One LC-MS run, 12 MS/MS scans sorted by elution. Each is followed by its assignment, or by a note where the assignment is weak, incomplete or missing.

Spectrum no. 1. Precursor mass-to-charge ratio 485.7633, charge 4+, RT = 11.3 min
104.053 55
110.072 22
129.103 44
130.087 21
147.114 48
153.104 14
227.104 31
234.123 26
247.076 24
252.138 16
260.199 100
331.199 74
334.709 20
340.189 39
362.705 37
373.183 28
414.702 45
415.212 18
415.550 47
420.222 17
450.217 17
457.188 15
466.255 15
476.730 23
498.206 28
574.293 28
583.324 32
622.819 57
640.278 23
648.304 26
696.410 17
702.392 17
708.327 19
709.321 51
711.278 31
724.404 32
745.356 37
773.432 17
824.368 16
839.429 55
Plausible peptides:
1) KKPNDIPSEGTAGNDIKR, 90%
Mass error: +6.1 ppm; Share of listed intensity explained: 21%; Bonds covered: 7 of 17; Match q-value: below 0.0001; Protein match: Recombinase RecA (C3Y92_15825, A0A4P6HT58); Order taken from the database: P3-D5, S8-E9, G10-T11, G13-R18
Peak annotations:
b2 2+: 129.103
y12 3+: 415.550
y9 2+: 466.255
y11 2+: 574.293
b5: 583.324
y12 2+: 622.819
b6: 696.410
y6: 702.392
y7: 773.432

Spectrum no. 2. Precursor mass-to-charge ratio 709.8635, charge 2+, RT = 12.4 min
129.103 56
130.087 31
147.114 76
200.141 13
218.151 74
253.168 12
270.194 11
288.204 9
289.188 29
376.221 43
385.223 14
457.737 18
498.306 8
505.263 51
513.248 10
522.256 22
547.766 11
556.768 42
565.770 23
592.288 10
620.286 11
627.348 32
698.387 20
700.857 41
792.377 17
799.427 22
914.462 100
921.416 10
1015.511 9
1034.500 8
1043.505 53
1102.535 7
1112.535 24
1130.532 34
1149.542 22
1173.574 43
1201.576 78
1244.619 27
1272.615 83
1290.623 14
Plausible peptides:
1) IRDIEATDESAAK, 99%
Mass error: +5.3 ppm; Share of listed intensity explained: 97%; Bonds covered: 11 of 12; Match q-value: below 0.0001; Protein match: Phosphohydrolase (C3Y92_14415, A0A4P6HQD4); Order taken from the database: I1-R2
Peak annotations:
y1-H2O: 129.103
y1-NH3: 130.087
y1: 147.114
y2-H2O: 200.141
y2: 218.151
b2-NH3: 253.168
b2: 270.194
y3: 289.188
y4: 376.221
b3: 385.223
b8 2+: 457.737
b4: 498.306
y5: 505.263
b9-H2O 2+: 513.248
b9 2+: 522.256
b10-H2O 2+: 556.768
b10 2+: 565.770
b11-H2O 2+: 592.288
y6: 620.286
b5: 627.348
b6: 698.387
prec-H2O 2+: 700.857
y8: 792.377
b7: 799.427
b8: 914.462
y9: 921.416
a9: 1015.511
y10: 1034.500
b9: 1043.505
b10-H2O: 1112.535
b10: 1130.532
y11: 1149.542
a11: 1173.574
b11: 1201.576
a12: 1244.619
b12: 1272.615

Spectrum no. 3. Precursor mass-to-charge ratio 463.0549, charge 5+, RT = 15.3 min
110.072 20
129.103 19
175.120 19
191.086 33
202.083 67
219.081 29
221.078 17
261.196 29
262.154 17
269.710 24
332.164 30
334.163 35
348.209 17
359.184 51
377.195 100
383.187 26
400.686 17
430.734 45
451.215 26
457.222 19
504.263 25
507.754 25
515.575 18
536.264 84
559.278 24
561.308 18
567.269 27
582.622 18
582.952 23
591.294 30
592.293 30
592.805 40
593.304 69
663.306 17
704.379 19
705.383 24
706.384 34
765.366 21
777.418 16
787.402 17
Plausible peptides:
1) KKPVIAIQYHPEAAPGPHDSR, 90%
Mass error: +6.4 ppm; Share of listed intensity explained: 16%; Bonds covered: 6 of 20; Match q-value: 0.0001; Protein match: Carbamoyl phosphate synthase small chain (carA, A0A4P6HKM2); Order taken from the database: P3-I5, A6-H10, P11-A14, P15-D19
Peak annotations:
imm(H): 110.072
b2 2+: 129.103
y1: 175.120
y2: 262.154
y7 2+: 383.187
y11 2+: 567.269
y16 3+: 582.622
y16 3+ isotope: 582.952
y7: 765.366

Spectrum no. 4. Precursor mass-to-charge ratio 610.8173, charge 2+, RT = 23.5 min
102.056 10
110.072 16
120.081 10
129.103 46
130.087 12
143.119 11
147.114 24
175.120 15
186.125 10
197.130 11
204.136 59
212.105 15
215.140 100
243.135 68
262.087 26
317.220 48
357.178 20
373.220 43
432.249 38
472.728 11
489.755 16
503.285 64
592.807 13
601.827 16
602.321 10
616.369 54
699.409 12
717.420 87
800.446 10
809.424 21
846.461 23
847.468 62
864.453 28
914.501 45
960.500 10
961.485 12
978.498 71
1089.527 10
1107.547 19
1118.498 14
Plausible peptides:
1) LENM(ox)TLADLGK, 99%
Mass error: +6.7 ppm; Share of listed intensity explained: 73%; Bonds covered: 10 of 10; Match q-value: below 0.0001; Protein match: Chaperonin GroEL (groL, A0A4V0YRB5); Order taken from the database: none
Peak annotations:
imm(E): 102.056
y1-H2O: 129.103
y1-NH3: 130.087
y1: 147.114
y2-H2O: 186.125
y2: 204.136
a2: 215.140
b2: 243.135
internal NM(ox): 262.087
y3: 317.220
b3: 357.178
y4: 432.249
y9 2+: 489.755
y5: 503.285
y6: 616.369
y7-H2O: 699.409
y7: 717.420
y8: 864.453
y9-CH4SO: 914.501
y9: 978.498
y10-H2O: 1089.527
y10: 1107.547

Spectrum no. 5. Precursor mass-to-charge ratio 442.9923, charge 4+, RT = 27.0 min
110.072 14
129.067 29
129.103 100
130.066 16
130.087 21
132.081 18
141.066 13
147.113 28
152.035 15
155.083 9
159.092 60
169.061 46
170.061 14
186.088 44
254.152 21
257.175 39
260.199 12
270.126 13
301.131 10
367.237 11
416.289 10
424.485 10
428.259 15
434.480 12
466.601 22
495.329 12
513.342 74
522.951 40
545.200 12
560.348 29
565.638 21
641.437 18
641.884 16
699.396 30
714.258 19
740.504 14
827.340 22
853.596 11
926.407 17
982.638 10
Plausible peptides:
1) GQWDYHEIVKPGVLK, 99%
Mass error: +5.2 ppm; Share of listed intensity explained: 71%; Bonds covered: 12 of 14; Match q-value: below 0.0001; Protein match: Dissimilatory-type sulfite reductase subunit beta (dsrB, A0A4P6HUH6); Order taken from the database: G1-Q2, G12-V13
Peak annotations:
imm(H): 110.072
y1-H2O: 129.103
y1-NH3: 130.087
y1: 147.113
internal PG: 155.083
imm(W): 159.092
b2-NH3: 169.061
b2: 186.088
internal PGV: 254.152
y5 2+: 257.175
y2: 260.199
internal YH: 301.131
internal PGVL: 367.237
y4: 416.289
y11 3+: 428.259
y12 3+: 466.601
y5: 513.342
internal DYHE: 545.200
y10 2+: 560.348
y6: 641.437
y11 2+: 641.884
y12 2+: 699.396
y7: 740.504
y8: 853.596
y9: 982.638

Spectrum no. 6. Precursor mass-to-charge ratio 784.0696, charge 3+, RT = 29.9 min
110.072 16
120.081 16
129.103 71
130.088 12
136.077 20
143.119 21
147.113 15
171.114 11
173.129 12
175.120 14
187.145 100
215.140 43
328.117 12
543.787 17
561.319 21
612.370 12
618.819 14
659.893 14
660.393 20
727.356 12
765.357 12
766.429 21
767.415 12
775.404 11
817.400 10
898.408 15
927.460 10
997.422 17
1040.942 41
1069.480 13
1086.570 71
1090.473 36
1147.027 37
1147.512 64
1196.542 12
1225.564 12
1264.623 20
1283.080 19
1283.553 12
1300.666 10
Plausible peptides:
1) AKEYMDKGELVPDDVVVGMVR, 60%
2) none of these, 40%
Peak annotations:
imm(Y): 136.077
y1: 175.120
y10 2+: 543.787
y5: 561.319
y6: 660.393
y10: 1086.570
b11: 1264.623

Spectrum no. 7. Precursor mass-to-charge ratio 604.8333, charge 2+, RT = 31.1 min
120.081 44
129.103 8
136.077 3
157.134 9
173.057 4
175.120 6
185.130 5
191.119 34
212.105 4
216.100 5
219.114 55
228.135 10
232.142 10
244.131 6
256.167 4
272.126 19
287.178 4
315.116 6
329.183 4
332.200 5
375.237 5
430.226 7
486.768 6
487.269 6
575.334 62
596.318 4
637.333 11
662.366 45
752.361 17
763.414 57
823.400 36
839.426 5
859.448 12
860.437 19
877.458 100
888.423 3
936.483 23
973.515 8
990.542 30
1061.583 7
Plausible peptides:
1) FAINTSPFVGR, 90%
Mass error: +14.1 ppm; Share of listed intensity explained: 78%; Bonds covered: 8 of 10; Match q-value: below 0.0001; Protein match: Large ribosomal subunit assembly factor BipA (typA, A0A4P6HLH3); Order taken from the database: P7-V9
Peak annotations:
imm(F): 120.081
internal AI-CO: 157.134
y1: 175.120
internal AI: 185.130
a2: 191.119
internal NT: 216.100
b2: 219.114
internal IN: 228.135
y2: 232.142
internal INT: 329.183
b3: 332.200
y8-H2O 2+: 430.226
y9-H2O 2+: 486.768
y9-H2O 2+ isotope: 487.269
y5: 575.334
prec-NH3 2+: 596.318
y6: 662.366
y7: 763.414
y8-H2O: 859.448
b8-H2O: 860.437
y8: 877.458
y9-NH3: 973.515
y9: 990.542
y10: 1061.583
Likely also present: DGVIADFDVTR/2 at m/z 604.31, with b2 173.057, b3 272.126, y3 375.237, y5 637.333, y6 752.361, y7 823.400, y8 936.483

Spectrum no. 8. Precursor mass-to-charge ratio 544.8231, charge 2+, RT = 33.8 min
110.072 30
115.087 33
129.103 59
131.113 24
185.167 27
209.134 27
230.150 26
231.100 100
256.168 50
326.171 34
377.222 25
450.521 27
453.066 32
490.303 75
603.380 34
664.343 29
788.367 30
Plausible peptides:
1) AALLFTKIPD, 60%
2) none of these, 40%
Peak annotations:
a2: 115.087
y2: 231.100
b3: 256.168
y3-H2O: 326.171
internal LFTK: 490.303

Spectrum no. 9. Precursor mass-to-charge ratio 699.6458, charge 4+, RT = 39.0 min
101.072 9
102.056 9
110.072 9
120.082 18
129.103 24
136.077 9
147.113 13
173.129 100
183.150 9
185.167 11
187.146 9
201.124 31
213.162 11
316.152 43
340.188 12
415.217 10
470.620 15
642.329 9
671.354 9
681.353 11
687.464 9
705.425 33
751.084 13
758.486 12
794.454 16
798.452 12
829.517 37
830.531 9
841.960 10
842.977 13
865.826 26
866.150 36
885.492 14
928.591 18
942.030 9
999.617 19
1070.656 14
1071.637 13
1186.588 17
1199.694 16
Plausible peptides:
1) SLDVIQEKLSSGEPLEAAVAAEKLAVK, 99%
Mass error: +7.6 ppm; Share of listed intensity explained: 73%; Bonds covered: 15 of 26; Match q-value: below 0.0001; Protein match: Periplasmic chaperone PpiD (C3Y92_03140, A0A4P6HMG5); Order taken from the database: S1-L2, I5-K8, G12-E13, P14-L15, A21-V26
Peak annotations:
imm(Q): 101.072
imm(E): 102.056
y1-H2O: 129.103
y1: 147.113
a2: 173.129
internal VI-CO: 185.167
b2: 201.124
internal VI: 213.162
b3: 316.152
internal EPL: 340.188
b4: 415.217
y14 3+: 470.620
y14 2+: 705.425
y7: 758.486
y23 3+: 794.454
y16 2+: 798.452
y8: 829.517
y17 2+: 841.960
y25 3+: 865.826
y18 2+: 885.492
y9: 928.591
y19 2+: 942.030
y10: 999.617
y11: 1070.656
y12: 1199.694

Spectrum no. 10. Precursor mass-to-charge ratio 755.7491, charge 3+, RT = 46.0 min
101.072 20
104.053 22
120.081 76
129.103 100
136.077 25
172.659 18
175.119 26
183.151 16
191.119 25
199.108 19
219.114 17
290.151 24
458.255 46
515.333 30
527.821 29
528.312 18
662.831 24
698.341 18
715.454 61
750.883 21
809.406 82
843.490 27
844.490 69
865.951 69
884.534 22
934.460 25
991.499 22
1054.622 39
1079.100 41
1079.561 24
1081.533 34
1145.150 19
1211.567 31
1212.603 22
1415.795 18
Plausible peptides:
1) MKYGDLIQFDPIETVVQLR, 90%
Mass error: +16.8 ppm; Share of listed intensity explained: 36%; Bonds covered: 5 of 18; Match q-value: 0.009; Protein match: ATPase (C3Y92_05965, A0A4P6HI36); Order taken from the database: M1-D10, P11-I12, T14-V15, V16-L18
Peak annotations:
imm(Q): 101.072
imm(M): 104.053
imm(F): 120.081
imm(Y): 136.077
y1: 175.119
y4: 515.333
y9 2+: 527.821
y6: 715.454
y7: 844.490
y9: 1054.622
b10: 1211.567

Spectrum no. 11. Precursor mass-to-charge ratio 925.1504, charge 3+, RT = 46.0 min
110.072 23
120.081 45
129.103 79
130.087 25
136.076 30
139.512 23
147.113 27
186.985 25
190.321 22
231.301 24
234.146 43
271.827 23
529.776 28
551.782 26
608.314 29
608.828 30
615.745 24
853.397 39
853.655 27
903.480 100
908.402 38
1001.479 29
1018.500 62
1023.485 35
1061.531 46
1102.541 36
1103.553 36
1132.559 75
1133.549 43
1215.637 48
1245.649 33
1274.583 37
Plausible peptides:
1) KSPNFNIATELLAEINDPEQTTISK, 90%
Mass error: +4.0 ppm; Share of listed intensity explained: 57%; Bonds covered: 8 of 24; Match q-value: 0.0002; Protein match: WbqC family protein (C3Y92_20085, A0A4P6HQJ1); Order taken from the database: K1-E10, L12-E14, P18-I23
Peak annotations:
imm(F): 120.081
y1-H2O: 129.103
y1-NH3: 130.087
y1: 147.113
y2: 234.146
b10 2+: 551.782
b11 2+: 608.314
y8: 903.480
y9-NH3: 1001.479
y9: 1018.500
b10: 1102.541
b10 isotope: 1103.553
y10: 1132.559
b11: 1215.637
y11: 1245.649

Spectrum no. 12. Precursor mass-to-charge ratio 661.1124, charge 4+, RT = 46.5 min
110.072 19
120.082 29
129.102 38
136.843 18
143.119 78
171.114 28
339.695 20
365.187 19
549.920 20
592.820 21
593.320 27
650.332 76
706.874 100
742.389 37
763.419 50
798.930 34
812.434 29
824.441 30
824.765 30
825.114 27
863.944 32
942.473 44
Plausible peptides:
1) GLFVKEIEEALLDGRADLAVHSMK, 90%
Mass error: +9.8 ppm; Share of listed intensity explained: 73%; Bonds covered: 8 of 23; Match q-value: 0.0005; Protein match: Porphobilinogen deaminase (hemC, A0A4P6HNC7); Order taken from the database: G1-L2, F3-V4, K5-E9, G14-H21, S22-K24
Peak annotations:
imm(H): 110.072
imm(F): 120.082
y1-H2O: 129.102
a2: 143.119
b2: 171.114
y3: 365.187
y11 2+: 592.820
y11 2+ isotope: 593.320
y12 2+: 650.332
y13 2+: 706.874
y20 3+: 742.389
y14 2+: 763.419
y15 2+: 798.930
y22 3+: 824.441

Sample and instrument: The sample: material: cells; genotype: wild type; treatment: electron donor: methanol; dose: 20 mM; medium: sulfate basal medium with cobalt and vitamin B12; time: mid-exponential phase. Digested with trypsin. Setup: Orbitrap Exploris 480, HCD.